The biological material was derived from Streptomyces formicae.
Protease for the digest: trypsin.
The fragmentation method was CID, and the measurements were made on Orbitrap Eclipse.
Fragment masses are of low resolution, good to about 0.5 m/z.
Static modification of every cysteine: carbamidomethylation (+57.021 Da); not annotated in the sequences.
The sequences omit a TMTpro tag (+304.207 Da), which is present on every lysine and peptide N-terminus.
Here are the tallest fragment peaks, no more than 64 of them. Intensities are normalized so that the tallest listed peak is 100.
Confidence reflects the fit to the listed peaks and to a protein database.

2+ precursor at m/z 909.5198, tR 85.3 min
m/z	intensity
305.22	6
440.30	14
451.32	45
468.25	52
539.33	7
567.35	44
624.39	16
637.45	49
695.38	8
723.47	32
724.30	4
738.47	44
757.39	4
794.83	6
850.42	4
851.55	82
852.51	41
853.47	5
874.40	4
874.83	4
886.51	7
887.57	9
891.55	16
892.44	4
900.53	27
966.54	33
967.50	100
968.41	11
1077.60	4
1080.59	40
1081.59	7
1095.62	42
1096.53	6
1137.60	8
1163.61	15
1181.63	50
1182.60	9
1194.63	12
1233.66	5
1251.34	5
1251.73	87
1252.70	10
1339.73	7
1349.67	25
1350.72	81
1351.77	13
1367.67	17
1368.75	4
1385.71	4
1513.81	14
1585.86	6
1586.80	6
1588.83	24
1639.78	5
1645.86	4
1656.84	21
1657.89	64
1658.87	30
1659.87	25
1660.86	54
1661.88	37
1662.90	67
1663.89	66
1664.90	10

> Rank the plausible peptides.
#1 YVGVEDLTWK (99%)

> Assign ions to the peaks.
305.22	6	?
440.30	14	a1
451.32	45	y1
468.25	52	b1
539.33	7	a2
567.35	44	b2
624.39	16	b3
637.45	49	y2
695.38	8	a4
723.47	32	b4
724.30	4	b4 isotope
738.47	44	y3
757.39	4	?
794.83	6	?
850.42	4	?
851.55	82	y4
852.51	41	?
853.47	5	?
874.40	4	?
874.83	4	?
886.51	7	?
887.57	9	?
891.55	16	?
892.44	4	?
900.53	27	precursor-H2O++
966.54	33	y5
967.50	100	b6
968.41	11	b6 isotope
1077.60	4	y6-H2O
1080.59	40	b7
1081.59	7	b7 isotope
1095.62	42	y6
1096.53	6	y6 isotope
1137.60	8	?
1163.61	15	b8-H2O
1181.63	50	b8
1182.60	9	b8 isotope
1194.63	12	y7
1233.66	5	y8-H2O
1251.34	5	?
1251.73	87	y8
1252.70	10	y8 isotope
1339.73	7	a9
1349.67	25	b9-H2O
1350.72	81	y9
1351.77	13	y9 isotope
1367.67	17	b9
1368.75	4	b9 isotope
1385.71	4	?
1513.81	14	?
1585.86	6	?
1586.80	6	?
1588.83	24	?
1639.78	5	?
1645.86	4	?
1656.84	21	?
1657.89	64	?
1658.87	30	?
1659.87	25	?
1660.86	54	?
1661.88	37	?
1662.90	67	?
1663.89	66	?
1664.90	10	?

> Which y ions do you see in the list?
y1, y2, y3, y4, y5, y6, y7, y8 and y9.